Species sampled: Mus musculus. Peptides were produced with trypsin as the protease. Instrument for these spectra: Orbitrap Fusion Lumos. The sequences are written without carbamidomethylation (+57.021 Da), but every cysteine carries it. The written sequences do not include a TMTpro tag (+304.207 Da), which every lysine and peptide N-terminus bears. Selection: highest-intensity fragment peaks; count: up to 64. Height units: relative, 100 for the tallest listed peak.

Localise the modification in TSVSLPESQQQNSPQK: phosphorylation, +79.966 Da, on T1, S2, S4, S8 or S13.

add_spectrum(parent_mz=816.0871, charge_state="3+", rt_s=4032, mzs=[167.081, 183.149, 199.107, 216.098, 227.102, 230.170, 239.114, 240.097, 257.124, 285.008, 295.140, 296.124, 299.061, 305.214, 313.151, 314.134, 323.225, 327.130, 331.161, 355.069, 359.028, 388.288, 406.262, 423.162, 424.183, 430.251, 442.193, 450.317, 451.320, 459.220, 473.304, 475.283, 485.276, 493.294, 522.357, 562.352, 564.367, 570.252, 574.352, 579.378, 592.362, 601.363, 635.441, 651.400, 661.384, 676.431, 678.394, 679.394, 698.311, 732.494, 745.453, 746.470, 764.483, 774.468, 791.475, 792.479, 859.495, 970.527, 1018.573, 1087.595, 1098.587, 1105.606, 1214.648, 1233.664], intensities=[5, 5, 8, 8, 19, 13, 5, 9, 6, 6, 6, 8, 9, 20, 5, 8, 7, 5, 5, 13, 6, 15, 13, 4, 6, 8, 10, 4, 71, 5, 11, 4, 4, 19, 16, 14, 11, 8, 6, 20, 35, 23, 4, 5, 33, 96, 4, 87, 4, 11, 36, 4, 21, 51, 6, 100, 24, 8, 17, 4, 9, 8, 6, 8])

S13 carries the modification: TSVSLPESQQQNS(ph)PQK. The site that agrees with b8 at 1105.606 and b9 at 1233.664 is S13 and not S8. Ion evidence (b4 at 679.394, b5 at 792.479 and b7 at 1018.573) fits S13, not S4. b3 at 592.362, b4 at 679.394 and b5 at 792.479 can be explained by S13 but not by S2.

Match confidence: almost certain, 99%
Peak assignments: 199.11 PE-CO internal, 216.10 SQ internal, 227.10 PE internal, 257.12 QQ internal, 296.12 PES-H2O internal, 305.21 whole tag, 314.13 PES internal, 406.26 b1, 430.25 y5-H3PO4^2, 442.19 PESQ internal, 451.32 y1, 475.28 b2-H2O, 493.29 b2, 562.35 y2-NH3, 564.37 a3, 570.25 PESQQ internal, 574.35 b3-H2O, 579.38 y2, 592.36 b3, 651.40 a4, 661.38 b4-H2O, 676.43 y3, 679.39 b4, 698.31 PESQQQ internal, 745.45 y4-H3PO4, 764.48 a5, 774.47 b5-H2O, 792.48 b5, 859.50 y5-H3PO4, 1018.57 b7, 1087.60 b8-H2O, 1105.61 b8, 1233.66 b9